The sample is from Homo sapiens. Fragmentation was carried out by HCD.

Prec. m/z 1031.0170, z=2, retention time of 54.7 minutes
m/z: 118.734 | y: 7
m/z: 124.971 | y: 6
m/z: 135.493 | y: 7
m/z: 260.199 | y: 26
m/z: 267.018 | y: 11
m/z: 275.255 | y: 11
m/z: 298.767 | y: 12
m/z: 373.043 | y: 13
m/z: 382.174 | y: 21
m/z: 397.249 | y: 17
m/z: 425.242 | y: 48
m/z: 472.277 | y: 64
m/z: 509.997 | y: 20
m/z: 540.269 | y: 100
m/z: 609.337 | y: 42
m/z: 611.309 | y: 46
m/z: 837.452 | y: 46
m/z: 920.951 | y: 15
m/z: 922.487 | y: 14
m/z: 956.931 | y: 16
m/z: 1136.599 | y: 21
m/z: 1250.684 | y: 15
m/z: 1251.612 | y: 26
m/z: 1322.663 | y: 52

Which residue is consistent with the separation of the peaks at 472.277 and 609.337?
Delta = 137.060; match: histidine (H) (residue mass 137.059).

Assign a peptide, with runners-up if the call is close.
(pyro)-QSLLDAQADEAVLDHPDLK [almost certain]

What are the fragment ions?
260.199 → y2
397.249 → a4
425.242 → b4
472.277 → y4
540.269 → b5
609.337 → y5
611.309 → b6
837.452 → y7
1136.599 → y10
1322.663 → y12

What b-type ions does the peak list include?
b4, b5 and b6.

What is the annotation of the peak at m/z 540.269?
Ion b5 is the peak at m/z 540.269: the first 5 residues (QSLLD), charge 1+.

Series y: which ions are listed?
y2, y4, y5, y7, y10 and y12.